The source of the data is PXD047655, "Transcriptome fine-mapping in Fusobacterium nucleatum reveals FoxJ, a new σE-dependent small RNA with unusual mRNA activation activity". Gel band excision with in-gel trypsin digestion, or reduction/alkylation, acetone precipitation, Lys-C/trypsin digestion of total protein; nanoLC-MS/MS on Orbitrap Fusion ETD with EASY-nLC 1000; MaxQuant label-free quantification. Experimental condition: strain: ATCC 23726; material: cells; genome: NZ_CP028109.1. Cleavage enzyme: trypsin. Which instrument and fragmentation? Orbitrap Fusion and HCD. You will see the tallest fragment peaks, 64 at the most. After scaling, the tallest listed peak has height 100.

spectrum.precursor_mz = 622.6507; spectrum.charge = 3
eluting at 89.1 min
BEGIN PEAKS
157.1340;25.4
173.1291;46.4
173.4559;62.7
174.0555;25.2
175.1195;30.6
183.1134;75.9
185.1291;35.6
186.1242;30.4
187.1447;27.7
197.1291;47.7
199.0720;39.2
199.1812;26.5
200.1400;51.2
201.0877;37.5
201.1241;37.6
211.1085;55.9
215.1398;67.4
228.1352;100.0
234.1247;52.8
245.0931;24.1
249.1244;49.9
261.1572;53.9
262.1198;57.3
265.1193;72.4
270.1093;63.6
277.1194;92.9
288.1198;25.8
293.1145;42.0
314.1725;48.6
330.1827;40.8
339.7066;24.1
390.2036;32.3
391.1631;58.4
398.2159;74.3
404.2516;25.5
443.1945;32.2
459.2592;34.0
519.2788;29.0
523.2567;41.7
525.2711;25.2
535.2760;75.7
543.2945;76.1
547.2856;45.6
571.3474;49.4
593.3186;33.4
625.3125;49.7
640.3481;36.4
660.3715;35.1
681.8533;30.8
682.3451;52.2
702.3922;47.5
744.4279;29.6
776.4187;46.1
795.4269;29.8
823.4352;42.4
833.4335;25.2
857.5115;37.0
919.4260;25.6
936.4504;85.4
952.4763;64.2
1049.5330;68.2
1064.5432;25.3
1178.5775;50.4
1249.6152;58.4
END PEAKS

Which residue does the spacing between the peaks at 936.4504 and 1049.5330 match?
Gap 113.0826: leucine or isoleucine (L/I), residue mass 113.0841.

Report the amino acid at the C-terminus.
Lysine, symbol K.

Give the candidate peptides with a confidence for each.
INFELAELC[+57.0215]LQHHNK
Confidence: 99%

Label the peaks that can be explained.
a2 (200.14); b2-NH3 (211.11); b2 (228.14); y2 (261.16); internal-ELA (314.17); internal-FEL (390.20); internal-NFE (391.16); y3 (398.22); y8^2 (525.27); y4 (535.28); y10^2 (625.31); y11^2 (681.85); y6 (776.42); y7-NH3 (919.43); y7 (936.45); y8 (1049.53); y9 (1178.58); y10 (1249.62)

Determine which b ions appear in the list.
b2.

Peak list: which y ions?
y2, y3, y4, y6, y7, y8, y9, y10 and y11.